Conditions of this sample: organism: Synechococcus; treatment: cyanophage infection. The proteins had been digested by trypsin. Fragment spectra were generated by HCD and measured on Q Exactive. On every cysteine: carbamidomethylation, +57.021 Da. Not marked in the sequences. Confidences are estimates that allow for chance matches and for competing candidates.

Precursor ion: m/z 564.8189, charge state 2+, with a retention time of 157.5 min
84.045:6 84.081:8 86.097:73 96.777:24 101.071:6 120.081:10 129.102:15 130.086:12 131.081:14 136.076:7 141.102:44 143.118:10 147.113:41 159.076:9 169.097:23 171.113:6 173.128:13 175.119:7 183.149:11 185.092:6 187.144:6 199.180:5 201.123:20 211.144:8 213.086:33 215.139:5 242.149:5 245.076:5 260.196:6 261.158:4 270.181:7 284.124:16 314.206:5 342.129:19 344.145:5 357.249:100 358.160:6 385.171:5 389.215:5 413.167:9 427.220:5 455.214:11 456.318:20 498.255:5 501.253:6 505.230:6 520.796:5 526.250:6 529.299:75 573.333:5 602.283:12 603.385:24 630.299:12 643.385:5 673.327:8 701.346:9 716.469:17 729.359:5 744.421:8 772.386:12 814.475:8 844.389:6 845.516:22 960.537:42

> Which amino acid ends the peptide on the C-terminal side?
K, lysine.

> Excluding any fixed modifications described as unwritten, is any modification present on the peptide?
No reportable modification.

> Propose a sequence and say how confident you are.
APDELFVPIK
Posterior probability: 99%

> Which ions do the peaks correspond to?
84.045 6 imm(E-H2O)
84.081 8 imm(K-NH3)
86.097 73 imm(L/I)
96.777 24 n/a
101.071 6 n/a
120.081 10 imm(F)
129.102 15 y1-H2O
130.086 12 y1-NH3
131.081 14 n/a
136.076 7 n/a
141.102 44 a2
143.118 10 n/a
147.113 41 y1
159.076 9 n/a
169.097 23 b2
171.113 6 n/a
173.128 13 n/a
175.119 7 n/a
183.149 11 internal PI-CO
185.092 6 internal PD-CO
187.144 6 n/a
199.180 5 n/a
201.123 20 n/a
211.144 8 internal PI
213.086 33 internal PD
215.139 5 n/a
242.149 5 n/a
245.076 5 internal DE
260.196 6 y2
261.158 4 internal LF
270.181 7 n/a
284.124 16 b3
314.206 5 n/a
342.129 19 internal PDE
344.145 5 n/a
357.249 100 y3
358.160 6 internal DEL
385.171 5 a4
389.215 5 n/a
413.167 9 b4
427.220 5 n/a
455.214 11 internal PDEL
456.318 20 y4
498.255 5 a5
501.253 6 n/a
505.230 6 internal DELF
520.796 5 n/a
526.250 6 b5
529.299 75 y9++
573.333 5 n/a
602.283 12 internal PDELF
603.385 24 y5
630.299 12 n/a
643.385 5 n/a
673.327 8 n/a
701.346 9 internal PDELFV
716.469 17 y6
729.359 5 n/a
744.421 8 n/a
772.386 12 b7
814.475 8 n/a
844.389 6 n/a
845.516 22 y7
960.537 42 y8

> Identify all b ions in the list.
b2, b3, b4, b5 and b7.

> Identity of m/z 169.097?
m/z 169.097 is labelled b2, which refers to the first 2 residues (AP), charge 1+.

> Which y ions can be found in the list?
y1, y2, y3, y4, y5, y6, y7, y8 and y9.